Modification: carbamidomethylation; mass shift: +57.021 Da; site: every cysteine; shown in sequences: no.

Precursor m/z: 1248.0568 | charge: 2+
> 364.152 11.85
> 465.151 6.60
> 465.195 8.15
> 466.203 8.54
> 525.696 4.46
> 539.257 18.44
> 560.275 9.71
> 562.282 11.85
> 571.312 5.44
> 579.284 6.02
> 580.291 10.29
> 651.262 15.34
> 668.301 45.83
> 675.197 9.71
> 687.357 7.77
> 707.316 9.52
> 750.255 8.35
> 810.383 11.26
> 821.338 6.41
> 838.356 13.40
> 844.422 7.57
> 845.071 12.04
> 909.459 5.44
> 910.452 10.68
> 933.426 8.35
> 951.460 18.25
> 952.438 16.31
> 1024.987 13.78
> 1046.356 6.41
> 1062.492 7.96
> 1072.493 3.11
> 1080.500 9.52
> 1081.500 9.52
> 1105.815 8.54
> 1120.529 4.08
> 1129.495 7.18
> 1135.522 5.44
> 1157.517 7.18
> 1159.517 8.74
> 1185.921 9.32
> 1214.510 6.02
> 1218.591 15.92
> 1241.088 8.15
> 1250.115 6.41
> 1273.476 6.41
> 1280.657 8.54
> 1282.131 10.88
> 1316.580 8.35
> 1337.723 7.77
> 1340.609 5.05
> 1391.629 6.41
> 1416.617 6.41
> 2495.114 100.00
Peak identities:
539.257: y4
668.301: y5
909.459: y8
465.195: b4
707.316: b6
838.356: b7
951.460: b8
1080.500: b9
651.262: y5-NH3
560.275: b5-H2O
933.426: b8-H2O
1062.492: b9-H2O
2495.114: precursor
364.152: TFD internal
1081.500: b9+i
Rank 1: TTFDLEMIETTGSCAGIENYSR
Confidence: fairly confident
Chemical formula: C104H163N27O40S2 | Mass error: -0.1 ppm | Explained intensity: 48% | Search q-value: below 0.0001 | Protein: UvrABC system protein B (uvrB, A0A0H3CCA9) | Species: Caulobacter vibrioides | Neutral mass: 2494.099 Da

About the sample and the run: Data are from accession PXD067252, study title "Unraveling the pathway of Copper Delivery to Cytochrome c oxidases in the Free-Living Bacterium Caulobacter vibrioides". The biological material was derived from Caulobacter vibrioides NA1000. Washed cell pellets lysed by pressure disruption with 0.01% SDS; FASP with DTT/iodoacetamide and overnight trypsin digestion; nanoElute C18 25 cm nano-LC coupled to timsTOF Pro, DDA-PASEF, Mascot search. Cleaved with trypsin. MS instrument: timsTOF Pro.